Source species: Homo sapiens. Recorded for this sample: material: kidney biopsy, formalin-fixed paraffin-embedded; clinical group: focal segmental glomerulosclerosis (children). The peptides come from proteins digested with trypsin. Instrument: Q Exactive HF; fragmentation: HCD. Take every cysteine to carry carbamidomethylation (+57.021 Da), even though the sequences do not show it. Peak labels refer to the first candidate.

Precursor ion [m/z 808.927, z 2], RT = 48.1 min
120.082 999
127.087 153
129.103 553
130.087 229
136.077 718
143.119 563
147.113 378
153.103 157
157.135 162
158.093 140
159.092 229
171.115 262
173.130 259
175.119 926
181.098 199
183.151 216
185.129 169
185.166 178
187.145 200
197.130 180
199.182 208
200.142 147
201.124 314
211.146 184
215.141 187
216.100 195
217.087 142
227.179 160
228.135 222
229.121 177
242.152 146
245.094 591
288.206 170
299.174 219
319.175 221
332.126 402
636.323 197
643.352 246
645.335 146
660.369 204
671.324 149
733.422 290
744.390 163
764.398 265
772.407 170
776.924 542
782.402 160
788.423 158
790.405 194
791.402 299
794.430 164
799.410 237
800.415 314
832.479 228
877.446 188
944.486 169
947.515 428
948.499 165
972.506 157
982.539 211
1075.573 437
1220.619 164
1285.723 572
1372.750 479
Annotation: [(158.093, "y1-NH3"), (175.119, "y1"), (181.098, "b2-CH4SO"), (245.094, "b2"), (319.175, "y3"), (332.126, "b3"), (643.352, "y12++"), (733.422, "y7"), (776.924, "precursor-CH4SO++"), (800.415, "precursor-NH3++"), (832.479, "y8"), (947.515, "y9"), (1075.573, "y10"), (1285.723, "y12"), (1372.750, "y13")]
Proposed peptide: PM[Oxidation]SPLQDVSTIIGSR
Confidence: 75%
Competing matches: P[Oxidation]MSPLQDVSTIIGSR [25%]
The site of the modification is ambiguous.
Protein match: RAB11-binding protein RELCH (RELCH, Q9P260)
Position in protein: 790-804
Neutral mass: 1615.839 Da